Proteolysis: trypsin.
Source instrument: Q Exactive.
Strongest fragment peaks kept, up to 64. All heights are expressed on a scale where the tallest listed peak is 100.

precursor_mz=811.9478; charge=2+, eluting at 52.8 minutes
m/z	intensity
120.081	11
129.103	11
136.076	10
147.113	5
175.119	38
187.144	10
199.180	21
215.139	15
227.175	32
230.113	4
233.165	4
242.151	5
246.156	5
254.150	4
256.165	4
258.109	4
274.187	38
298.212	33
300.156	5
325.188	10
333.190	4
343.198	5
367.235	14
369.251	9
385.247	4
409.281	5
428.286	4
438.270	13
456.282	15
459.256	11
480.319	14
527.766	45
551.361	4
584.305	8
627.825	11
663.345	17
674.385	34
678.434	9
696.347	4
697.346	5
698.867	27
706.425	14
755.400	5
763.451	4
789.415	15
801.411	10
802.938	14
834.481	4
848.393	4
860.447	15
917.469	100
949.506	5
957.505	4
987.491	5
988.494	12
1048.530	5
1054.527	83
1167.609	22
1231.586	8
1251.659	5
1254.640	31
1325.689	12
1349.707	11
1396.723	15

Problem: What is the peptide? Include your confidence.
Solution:
1) LLAASLHGADASLEVR: secure

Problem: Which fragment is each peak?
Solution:
m/z 175.12: y1
m/z 274.19: y2
m/z 674.39: y6
m/z 789.42: y7
m/z 860.45: y8
m/z 917.47: y9
m/z 1054.53: y10
m/z 527.77: y10(2+)
m/z 1167.61: y11
m/z 584.31: y11(2+)
m/z 1254.64: y12
m/z 627.83: y12(2+)
m/z 1325.69: y13
m/z 663.35: y13(2+)
m/z 1396.72: y14
m/z 698.87: y14(2+)
m/z 755.40: y15(2+)
m/z 227.18: b2
m/z 298.21: b3
m/z 369.25: b4
m/z 456.28: b5
m/z 706.43: b7
m/z 763.45: b8
m/z 834.48: b9
m/z 949.51: b10
m/z 1349.71: b14
m/z 438.27: b5-18
m/z 551.36: b6-18
m/z 199.18: a2
m/z 428.29: a5
m/z 678.43: a7
m/z 802.94: precursor-18(2+)
m/z 230.11: internal AAS
m/z 256.17: internal LAA
m/z 258.11: internal ADA
m/z 343.20: internal LAAS

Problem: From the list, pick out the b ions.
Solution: b2, b3, b4, b5, b7, b8, b9, b10 and b14.

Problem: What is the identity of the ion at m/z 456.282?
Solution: m/z 456.282 is assigned as b5, that is, the first 5 residues (LLAAS), charge 1+.

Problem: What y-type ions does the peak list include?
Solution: y1, y2, y6, y7, y8, y9, y10, y11, y12, y13, y14 and y15.